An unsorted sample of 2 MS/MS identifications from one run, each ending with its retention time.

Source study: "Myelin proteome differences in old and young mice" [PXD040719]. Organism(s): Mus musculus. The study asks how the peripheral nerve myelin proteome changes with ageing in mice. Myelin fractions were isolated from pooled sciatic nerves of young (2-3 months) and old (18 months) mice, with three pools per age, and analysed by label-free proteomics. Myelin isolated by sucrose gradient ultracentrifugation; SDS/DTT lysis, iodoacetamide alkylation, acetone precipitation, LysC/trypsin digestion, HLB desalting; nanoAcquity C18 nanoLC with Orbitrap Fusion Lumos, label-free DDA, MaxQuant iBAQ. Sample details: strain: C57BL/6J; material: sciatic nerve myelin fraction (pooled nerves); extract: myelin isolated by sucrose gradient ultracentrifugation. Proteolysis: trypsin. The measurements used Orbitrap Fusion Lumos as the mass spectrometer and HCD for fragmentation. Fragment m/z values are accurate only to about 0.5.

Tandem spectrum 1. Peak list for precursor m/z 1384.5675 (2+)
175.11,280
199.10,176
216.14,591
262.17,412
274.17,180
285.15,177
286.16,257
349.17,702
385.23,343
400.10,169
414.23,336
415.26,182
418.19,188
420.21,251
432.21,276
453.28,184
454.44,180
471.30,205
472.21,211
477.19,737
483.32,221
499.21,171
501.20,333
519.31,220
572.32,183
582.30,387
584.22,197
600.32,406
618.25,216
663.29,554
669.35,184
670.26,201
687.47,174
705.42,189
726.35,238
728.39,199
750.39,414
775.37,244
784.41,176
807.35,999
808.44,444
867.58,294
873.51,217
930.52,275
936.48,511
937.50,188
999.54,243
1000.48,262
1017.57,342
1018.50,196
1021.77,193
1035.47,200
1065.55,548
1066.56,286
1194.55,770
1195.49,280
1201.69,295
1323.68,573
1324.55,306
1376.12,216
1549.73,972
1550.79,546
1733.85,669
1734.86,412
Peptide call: SQSESVSGEGSPSPEEEEEGSGEGASSR [0.99]
Peaks accounted for: 175.11 y1, 199.10 b2-NH3, 216.14 b2, 262.17 y2, 285.15 b3-H2O, 286.16 b3-NH3, 349.17 y3, 414.23 b4-H2O, 420.21 y4, 432.21 b4, 477.19 y5, 501.20 b5-H2O, 519.31 b5, 600.32 b6-H2O, 618.25 b6, 663.29 y7, 687.47 b7-H2O, 705.42 b7, 750.39 y8, 775.37 y15^2, 807.35 y9, 808.44 y9+i, 867.58 y17^2, 873.51 b9-H2O, 930.52 b10-H2O, 936.48 y10, 937.50 y10+i, 1017.57 b11-H2O, 1035.47 b11, 1065.55 y11, 1066.56 y11+i, 1194.55 y12, 1195.49 y12+i, 1201.69 b13-H2O, 1323.68 y13, 1324.55 y13+i, 1549.73 y15, 1550.79 y15+i, 1733.85 y17, 1734.86 y17+i
RT: 18.2 min

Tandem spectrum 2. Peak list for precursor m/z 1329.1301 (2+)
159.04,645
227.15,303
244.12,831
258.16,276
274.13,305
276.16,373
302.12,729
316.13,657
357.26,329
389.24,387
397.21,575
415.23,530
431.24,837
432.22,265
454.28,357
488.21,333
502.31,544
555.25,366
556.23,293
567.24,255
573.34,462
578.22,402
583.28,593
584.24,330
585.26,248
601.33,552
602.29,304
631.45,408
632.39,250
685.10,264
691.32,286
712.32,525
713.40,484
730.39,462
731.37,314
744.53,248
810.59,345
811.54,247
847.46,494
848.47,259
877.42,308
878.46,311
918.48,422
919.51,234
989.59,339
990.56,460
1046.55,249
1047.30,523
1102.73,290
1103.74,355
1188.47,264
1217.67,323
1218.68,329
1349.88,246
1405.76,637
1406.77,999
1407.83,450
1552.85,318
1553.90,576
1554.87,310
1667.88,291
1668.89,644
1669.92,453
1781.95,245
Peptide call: EGIDWEFIDFGMDLAACIELIEK [0.99]
Peaks accounted for: 258.16 y2-H2O, 276.16 y2, 389.24 y3, 397.21 b4-H2O, 415.23 b4, 502.31 y4, 573.34 a5, 583.28 b5-H2O, 601.33 b5, 631.45 y5, 712.32 b6-H2O, 730.39 b6, 744.53 y6, 847.46 y7, 848.47 y7+i, 877.42 b7, 918.48 y8, 919.51 y8+i, 989.59 y9, 990.56 b8, 1102.73 y10, 1217.67 y11, 1405.76 y13, 1552.85 y14, 1667.88 y15, 1668.89 b14, 1669.92 b14+i
RT: 44.9 min